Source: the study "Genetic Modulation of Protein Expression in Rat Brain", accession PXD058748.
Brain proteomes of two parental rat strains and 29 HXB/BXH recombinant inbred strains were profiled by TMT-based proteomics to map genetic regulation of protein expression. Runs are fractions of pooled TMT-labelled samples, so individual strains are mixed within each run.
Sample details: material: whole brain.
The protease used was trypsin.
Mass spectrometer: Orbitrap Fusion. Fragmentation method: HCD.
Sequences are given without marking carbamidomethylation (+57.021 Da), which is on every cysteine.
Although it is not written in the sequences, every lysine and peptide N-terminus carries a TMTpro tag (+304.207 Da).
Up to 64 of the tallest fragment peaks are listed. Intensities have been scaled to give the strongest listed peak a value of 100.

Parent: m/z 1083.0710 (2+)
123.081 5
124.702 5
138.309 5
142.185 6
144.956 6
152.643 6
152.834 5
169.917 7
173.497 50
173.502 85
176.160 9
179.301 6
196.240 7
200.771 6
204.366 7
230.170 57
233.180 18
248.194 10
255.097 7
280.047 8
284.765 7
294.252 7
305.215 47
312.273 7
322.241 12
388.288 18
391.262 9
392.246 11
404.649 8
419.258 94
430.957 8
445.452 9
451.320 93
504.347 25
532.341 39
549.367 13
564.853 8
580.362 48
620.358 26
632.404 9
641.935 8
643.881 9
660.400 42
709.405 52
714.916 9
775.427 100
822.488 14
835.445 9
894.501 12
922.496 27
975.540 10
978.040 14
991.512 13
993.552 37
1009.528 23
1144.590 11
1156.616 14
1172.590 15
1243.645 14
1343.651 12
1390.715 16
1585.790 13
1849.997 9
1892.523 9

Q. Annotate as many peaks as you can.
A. 451.320 -> y1 +K, 580.362 -> y2 +E, 709.405 -> y3 +E, 822.488 -> y4 +L, 993.552 -> y6 +GN, 1156.616 -> y7 +Y, 1243.645 -> y8 +S, 1390.715 -> y9 +F, 419.258 -> b1 +N, 532.341 -> b2 +L, 660.400 -> b3 +Q, 775.427 -> b4 +D, 922.496 -> b5 +F, 1009.528 -> b6 +S, 1172.590 -> b7 +Y, 1343.651 -> b9 +GN, 1585.790 -> b11 +LE, 975.540 -> y6-H2O, 991.512 -> b6-H2O, 391.262 -> a1, 504.347 -> a2, 632.404 -> a3, 894.501 -> a5, 1144.590 -> a7, 305.215 -> tag ion

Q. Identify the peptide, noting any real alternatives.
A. NLQDFSYGNLEEK
ID confidence: confident